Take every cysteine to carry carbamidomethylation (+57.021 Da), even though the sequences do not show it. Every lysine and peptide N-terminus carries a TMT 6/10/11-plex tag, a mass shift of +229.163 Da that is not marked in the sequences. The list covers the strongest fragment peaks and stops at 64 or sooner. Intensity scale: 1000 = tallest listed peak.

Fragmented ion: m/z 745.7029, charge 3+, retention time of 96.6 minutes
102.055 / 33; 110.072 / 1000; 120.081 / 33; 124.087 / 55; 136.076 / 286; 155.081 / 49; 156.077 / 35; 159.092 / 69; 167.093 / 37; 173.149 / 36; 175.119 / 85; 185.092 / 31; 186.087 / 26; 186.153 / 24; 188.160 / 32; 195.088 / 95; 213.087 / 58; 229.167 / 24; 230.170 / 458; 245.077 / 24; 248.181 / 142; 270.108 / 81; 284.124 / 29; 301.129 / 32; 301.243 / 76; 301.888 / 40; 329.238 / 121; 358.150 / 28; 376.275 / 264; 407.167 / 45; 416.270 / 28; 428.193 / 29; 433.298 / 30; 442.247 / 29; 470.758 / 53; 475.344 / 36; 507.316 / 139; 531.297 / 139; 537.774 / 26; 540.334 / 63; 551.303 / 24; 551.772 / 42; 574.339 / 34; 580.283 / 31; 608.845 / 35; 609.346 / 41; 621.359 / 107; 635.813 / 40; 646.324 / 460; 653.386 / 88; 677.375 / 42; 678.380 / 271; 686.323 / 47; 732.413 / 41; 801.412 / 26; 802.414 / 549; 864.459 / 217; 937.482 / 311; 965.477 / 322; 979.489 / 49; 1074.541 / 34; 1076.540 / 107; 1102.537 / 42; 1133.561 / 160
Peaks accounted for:
376.28 → y(1)+ +K
507.32 → y(2)+ +M
621.36 → y(3)+ +N
678.38 → y(4)+ +G
864.46 → y(5)+ +W
979.49 → y(6)+ +D
1076.54 → y(7)+ +P
1133.56 → y(8)+ +G
635.81 → y(9)++ +H
329.24 → b(1)+ +V
416.27 → b(2)+ +S
531.30 → b(3)+ +D
646.32 → b(4)+ +D
802.41 → b(6)+ +VG
965.48 → b(7)+ +Y
1102.54 → b(8)+ +H
551.77 → b(8)++
580.28 → b(9)++ +G
686.32 → b(11)++ +PD
301.24 → a(1)+
937.48 → a(7)+
1074.54 → a(8)+
155.08 → int GP
167.09 → int HG-CO
185.09 → int PD-CO
195.09 → int HG
213.09 → int PD
270.11 → int GPD
301.13 → int YH
358.15 → int GYH
407.17 → int HGPD
110.07 → H immonium
136.08 → Y immonium
159.09 → W immonium
230.17 → intact tag
Interpretation: VSDDVGYHGPDWGNMK
How sure: high, 99%
Modifications: only the fixed ones
Chemical formula: C93[13C]8H149N23[15N]2O30S
Error: +1.6 ppm
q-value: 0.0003
Measured neutral mass: 2234.087 Da
Order taken from the database: V5-G6

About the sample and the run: Sample organism: Mus musculus. Recorded for this sample: material: heart; mixed conditions: sexes and strains or genotypes in one TMT set; fraction: 3. Proteolysis was carried out with trypsin. How were the spectra acquired? On Q Exactive HF, using HCD.